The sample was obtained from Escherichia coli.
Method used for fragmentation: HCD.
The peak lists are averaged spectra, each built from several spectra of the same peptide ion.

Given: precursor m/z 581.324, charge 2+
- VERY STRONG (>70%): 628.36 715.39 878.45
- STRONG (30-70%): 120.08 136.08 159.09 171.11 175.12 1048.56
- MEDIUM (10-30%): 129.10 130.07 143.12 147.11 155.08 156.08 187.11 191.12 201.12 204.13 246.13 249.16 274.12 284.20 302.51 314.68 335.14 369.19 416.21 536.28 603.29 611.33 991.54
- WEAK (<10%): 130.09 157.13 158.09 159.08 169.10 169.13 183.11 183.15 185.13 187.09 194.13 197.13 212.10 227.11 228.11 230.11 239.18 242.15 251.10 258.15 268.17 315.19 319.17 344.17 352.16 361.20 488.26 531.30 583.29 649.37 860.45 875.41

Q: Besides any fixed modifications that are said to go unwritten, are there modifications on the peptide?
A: None.

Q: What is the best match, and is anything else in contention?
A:
1) IGIYSPGIWR, almost certain, 99%

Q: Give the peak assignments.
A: [(136.08, "imm(Y)"), (143.12, "a2"), (155.08, "internal PG"), (158.09, "y1-NH3"), (159.09, "imm(W)"), (171.11, "b2"), (175.12, "y1"), (251.10, "internal YS"), (268.17, "internal PGI"), (284.20, "b3"), (314.68, "y5++"), (315.19, "y5++ isotope"), (344.17, "y2-NH3"), (361.20, "y2"), (531.30, "y4"), (611.33, "y5-NH3"), (628.36, "y5"), (715.39, "y6"), (860.45, "y7-H2O"), (878.45, "y7"), (991.54, "y8"), (1048.56, "y9")]

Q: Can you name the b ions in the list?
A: b2 and b3.

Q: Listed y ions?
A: y1, y2, y4, y5, y6, y7, y8 and y9.